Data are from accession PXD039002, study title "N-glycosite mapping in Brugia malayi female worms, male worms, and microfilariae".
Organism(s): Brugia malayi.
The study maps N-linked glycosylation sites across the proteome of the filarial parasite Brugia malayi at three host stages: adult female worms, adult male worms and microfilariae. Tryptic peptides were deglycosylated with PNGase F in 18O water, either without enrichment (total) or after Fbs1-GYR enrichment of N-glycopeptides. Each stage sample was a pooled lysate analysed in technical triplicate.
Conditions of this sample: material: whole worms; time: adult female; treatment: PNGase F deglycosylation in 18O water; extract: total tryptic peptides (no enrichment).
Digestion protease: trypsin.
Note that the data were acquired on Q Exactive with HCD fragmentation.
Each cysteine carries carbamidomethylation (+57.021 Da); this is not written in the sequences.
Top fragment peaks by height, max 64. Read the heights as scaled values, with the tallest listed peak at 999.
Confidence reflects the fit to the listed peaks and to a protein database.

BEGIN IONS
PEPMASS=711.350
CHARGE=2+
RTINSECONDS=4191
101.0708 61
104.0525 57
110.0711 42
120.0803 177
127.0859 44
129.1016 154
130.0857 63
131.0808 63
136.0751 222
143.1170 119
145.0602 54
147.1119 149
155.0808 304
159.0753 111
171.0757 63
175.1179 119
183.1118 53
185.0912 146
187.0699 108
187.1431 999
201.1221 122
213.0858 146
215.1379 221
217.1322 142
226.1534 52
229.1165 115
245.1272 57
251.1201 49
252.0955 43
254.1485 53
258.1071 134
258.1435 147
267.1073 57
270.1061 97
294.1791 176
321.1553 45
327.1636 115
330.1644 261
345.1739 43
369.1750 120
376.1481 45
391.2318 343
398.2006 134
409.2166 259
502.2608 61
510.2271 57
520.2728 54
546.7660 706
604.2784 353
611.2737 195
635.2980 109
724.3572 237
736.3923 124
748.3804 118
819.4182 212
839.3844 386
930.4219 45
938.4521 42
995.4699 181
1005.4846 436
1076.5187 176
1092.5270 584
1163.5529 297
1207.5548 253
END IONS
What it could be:
#1 TIDPGVDLSDAYR [almost certain]
Monoisotopic mass: 1420.6834 Da
Explained intensity: 61%
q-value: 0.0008
Protein match: BMA-XPO-1 (bma-xpo-1, A0A0H5S453)
Protein positions: 300-312
Protein's organism: Brugia malayi
Fragment matches: 175.1179: y1, 409.2166: y3, 611.2737: y5, 724.3572: y6, 839.3844: y7, 938.4521: y8, 995.4699: y9, 1092.5270: y10, 546.7660: y10++, 1207.5548: y11, 604.2784: y11++, 215.1379: b2, 330.1644: b3, 321.1553: y2-NH3, 187.1431: a2, 127.0859: int PG-CO, 155.0808: int PG, 159.0753: int DA-CO, 183.1118: int LS-H2O, 185.0912: int DP-CO, 187.0699: int DA, 201.1221: int LS, 213.0858: int DP, 229.1165: int ID, 254.1485: int PGV, 270.1061: int DPG, 369.1750: int DPGV, 136.0751: immonium Y
Probable co-eluting peptide: SGISAGEALDEPFK (2+), giving 145.0602: b2, 147.1119: y1, 258.1435: b3, 294.1791: y2, 345.1739: b4, 391.2318: y3, 520.2728: y4, 635.2980: y5, 748.3804: y6, 819.4182: y7, 1005.4846: y9, 1076.5187: y10, 1163.5529: y11